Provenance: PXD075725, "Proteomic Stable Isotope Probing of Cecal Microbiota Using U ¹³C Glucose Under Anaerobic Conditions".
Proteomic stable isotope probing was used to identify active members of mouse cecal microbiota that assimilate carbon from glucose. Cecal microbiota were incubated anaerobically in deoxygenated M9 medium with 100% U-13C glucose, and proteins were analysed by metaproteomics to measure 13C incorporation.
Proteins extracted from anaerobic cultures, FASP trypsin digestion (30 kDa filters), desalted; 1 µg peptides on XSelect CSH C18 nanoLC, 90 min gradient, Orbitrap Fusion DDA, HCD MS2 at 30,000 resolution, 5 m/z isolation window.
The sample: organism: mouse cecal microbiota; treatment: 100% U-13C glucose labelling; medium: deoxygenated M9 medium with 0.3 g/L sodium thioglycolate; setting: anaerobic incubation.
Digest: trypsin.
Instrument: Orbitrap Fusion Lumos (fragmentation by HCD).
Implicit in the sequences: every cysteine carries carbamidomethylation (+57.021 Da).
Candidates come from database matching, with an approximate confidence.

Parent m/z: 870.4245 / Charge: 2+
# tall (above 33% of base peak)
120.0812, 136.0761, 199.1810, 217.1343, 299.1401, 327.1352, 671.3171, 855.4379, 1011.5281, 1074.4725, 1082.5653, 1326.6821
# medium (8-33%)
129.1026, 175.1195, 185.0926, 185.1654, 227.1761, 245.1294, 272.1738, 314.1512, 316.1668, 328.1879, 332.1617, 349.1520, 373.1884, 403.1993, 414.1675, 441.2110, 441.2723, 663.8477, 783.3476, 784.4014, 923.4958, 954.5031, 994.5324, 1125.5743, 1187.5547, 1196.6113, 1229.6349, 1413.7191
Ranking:
* YYSPFAGVAIGEYFR (almost certain, 99%)
Monoisotopic mass: 1738.8355 Da
Error: -0.6 ppm
Intensity explained: 74%
Backbone bonds with an ion: 10 of 14
Order taken from the database: G11-F14
Marked peaks: 175.1195 (y1+); 671.3171 (y5+); 784.4014 (y6+); 855.4379 (y7+); 954.5031 (y8+); 1011.5281 (y9+); 1082.5653 (y10+); 1229.6349 (y11+); 1326.6821 (y12+); 663.8477 (y12++); 1413.7191 (y13+); 327.1352 (b2+); 414.1675 (b3+); 299.1401 (a2+); 185.0926 (internal-SP); 217.1343 (internal-PF-CO); 245.1294 (internal-PF); 314.1512 (internal-SPF-H2O); 316.1668 (internal-PFA); 332.1617 (internal-SPF); 373.1884 (internal-PFAG); 403.1993 (internal-SPFA); 120.0812 (F immonium); 136.0761 (Y immonium)